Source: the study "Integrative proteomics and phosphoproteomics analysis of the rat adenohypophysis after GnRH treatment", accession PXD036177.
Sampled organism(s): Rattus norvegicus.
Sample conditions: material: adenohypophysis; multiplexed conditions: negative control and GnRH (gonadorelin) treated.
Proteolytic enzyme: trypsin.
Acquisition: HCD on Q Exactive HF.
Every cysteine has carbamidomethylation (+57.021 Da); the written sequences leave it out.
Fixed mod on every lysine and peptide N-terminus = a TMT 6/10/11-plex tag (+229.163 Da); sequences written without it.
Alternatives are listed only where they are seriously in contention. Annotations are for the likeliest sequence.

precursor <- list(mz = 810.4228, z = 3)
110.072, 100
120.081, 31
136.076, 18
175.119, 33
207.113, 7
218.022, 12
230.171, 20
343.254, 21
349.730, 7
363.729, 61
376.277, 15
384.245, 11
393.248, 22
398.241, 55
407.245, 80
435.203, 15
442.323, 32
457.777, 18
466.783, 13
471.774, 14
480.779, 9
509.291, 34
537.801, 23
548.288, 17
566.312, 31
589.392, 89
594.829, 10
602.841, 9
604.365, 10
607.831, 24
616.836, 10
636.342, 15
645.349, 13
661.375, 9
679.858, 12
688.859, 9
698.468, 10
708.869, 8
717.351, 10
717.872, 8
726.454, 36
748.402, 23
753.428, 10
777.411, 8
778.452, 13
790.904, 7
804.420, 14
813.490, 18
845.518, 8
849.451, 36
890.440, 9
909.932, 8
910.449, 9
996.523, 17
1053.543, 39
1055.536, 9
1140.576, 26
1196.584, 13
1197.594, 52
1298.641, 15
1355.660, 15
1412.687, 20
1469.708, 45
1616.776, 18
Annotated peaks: y1+ (175.119) | y3+ (435.203) | y4+ (548.288) | y5+ (661.375) | y6+ (748.402) | y7+ (849.451) | y8+ (996.523) | y9+ (1053.543) | y10+ (1140.576) | y11+ (1197.594) | y12+ (1298.641) | y13+ (1355.660) | y14+ (1412.687) | y15+ (1469.708) | y16+ (1616.776) | b1+ (343.254) | b2+ (442.323) | b3+ (589.392) | b4+ (726.454) | b4++ (363.729) | b5+ (813.490) | b5++ (407.245) | b6++ (480.779) | b7++ (509.291) | b8++ (537.801) | b9++ (566.312) | b10++ (616.836) | b11++ (645.349) | b12++ (688.859) | b14++ (790.904) | b5-H2O++ (398.241) | b6-H2O++ (471.774) | b10-H2O++ (607.831) | b11-H2O++ (636.342) | b12-H2O++ (679.858) | p-H2O+++ (804.420) | H immonium (110.072) | F immonium (120.081) | cleaved tag (230.171)
Top hit: LVFHSFGGGTGSGFTSLLMER
Conf.: 99%
Chemical formula: C107[13C]4H170N27[15N]O31S; Monoisotopic mass: 2428.2412 Da; Error: +2.2 ppm; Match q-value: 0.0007; Stretches of unproven order: M19-E20